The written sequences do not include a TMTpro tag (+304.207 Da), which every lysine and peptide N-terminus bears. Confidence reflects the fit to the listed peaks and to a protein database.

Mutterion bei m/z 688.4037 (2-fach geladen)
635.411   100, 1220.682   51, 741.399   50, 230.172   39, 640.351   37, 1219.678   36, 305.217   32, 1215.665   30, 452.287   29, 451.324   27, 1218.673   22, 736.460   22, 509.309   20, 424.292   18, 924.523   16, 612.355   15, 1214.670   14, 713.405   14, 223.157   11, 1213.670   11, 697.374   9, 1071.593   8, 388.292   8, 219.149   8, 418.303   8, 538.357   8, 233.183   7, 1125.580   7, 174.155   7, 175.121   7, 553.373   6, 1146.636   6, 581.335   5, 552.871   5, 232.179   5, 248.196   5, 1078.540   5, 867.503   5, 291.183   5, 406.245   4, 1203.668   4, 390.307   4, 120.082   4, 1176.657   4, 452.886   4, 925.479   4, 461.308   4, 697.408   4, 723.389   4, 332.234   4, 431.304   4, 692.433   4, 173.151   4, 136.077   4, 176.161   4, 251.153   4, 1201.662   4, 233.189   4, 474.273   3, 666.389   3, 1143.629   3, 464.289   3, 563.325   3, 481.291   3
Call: FGMTPSK
Confidence in the match: high
Mods: only the fixed ones | Chemical formula: C50[13C]14H104N10[15N]4O16S | Calculated monoisotopic mass: 1374.7827 Da | Precursor mass error: +7.4 ppm | Intensity explained: 50% | Cleavages seen: 6 of 6 | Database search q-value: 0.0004 | Protein: Transitional endoplasmic reticulum ATPase (Vcp, Q01853) | Species: Mus musculus
What each peak is:
451.32 → y1
538.36 → y2
635.41 → y3
736.46 → y4
867.50 → y5
924.52 → y6
452.29 → b1
509.31 → b2
640.35 → b3
741.40 → b4
925.48 → b6
723.39 → b4-H2O
424.29 → a1
612.36 → a3
713.41 → a4
120.08 → Imm-F
305.22 → cleaved tag

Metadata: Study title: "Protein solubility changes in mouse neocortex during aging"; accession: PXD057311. Biological source: Mus musculus. Neocortex tissue fractions run on short gels, in-gel trypsin digestion, TMT 18-plex labelling, pooling, basic pH reverse phase fractionation, nano C18 LC-MS/MS (90 min gradient) in data-dependent HCD mode on an Orbitrap. Experimental condition: run type: fraction series; material: neocortex; fraction: basic pH fraction 30. Enzyme: trypsin. The mass spectrometer used was Orbitrap Exploris 480, with HCD as the fragmentation method.